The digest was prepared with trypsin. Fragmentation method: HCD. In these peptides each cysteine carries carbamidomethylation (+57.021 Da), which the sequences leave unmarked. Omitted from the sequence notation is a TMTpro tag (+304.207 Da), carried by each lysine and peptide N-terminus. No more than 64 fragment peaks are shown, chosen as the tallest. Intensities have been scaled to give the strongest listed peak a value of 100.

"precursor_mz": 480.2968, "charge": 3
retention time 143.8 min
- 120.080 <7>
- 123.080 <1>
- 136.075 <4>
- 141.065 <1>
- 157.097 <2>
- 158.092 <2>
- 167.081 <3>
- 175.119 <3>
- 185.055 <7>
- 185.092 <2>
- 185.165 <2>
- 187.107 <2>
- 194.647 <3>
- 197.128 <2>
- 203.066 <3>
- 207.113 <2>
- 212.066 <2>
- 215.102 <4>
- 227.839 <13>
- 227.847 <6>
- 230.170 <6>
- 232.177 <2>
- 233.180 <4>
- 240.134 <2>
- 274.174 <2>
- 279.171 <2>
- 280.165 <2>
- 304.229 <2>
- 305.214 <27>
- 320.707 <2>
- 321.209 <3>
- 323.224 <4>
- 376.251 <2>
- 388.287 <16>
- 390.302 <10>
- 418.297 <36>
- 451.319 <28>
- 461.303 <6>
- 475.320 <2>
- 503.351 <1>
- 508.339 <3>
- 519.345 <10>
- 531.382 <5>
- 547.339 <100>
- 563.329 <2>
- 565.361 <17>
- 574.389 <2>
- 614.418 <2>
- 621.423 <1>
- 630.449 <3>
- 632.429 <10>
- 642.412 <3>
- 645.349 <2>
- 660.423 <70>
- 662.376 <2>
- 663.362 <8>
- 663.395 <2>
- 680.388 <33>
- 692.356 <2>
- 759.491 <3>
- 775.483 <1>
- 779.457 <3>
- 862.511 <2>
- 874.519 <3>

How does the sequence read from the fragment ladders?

For precursor m/z 480.2968 and charge 3+: neutral mass 1437.869 Da.

The y-ion series, read from the C-terminus, with a start of 19.018 (water plus a proton):
y1 451.319: +432.301 = K(+304.21)
y2 565.361: +114.042 = N
y3 680.388: +115.027 = D
y4 779.457: +99.069 = V
Last y ion to whole peptide (MH+): 659.42 = a gap, not read here

The b series is read from the N-terminus and starts from a proton (1.007):
b1 418.297: +417.290 = L/I with the terminal +304.21
b2 547.339: +129.042 = E
b3 660.423: +113.084 = L/I
b4 759.491: +99.068 = V
b5 874.519: +115.028 = D
Step from the last b ion to MH+ less water: 546.35 = a gap that could be K(+304.21) + N

Calculated mass 1437.869 Da; matched peptide LELVDNK. The ladders do not distinguish L from I.

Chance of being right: 99%
Marked peaks: 547.339 b2; 660.423 b3; 418.297 b1; 680.388 y3; 451.319 y1; 305.214 intact tag; 565.361 y2; 390.302 a1; 632.429 a3; 519.345 a2; 663.362 y3-17; 215.102 int(VD); 874.519 b5; 759.491 b4; 779.457 y4; 642.412 b3-18; 187.107 int(VD-28); 662.376 y3-18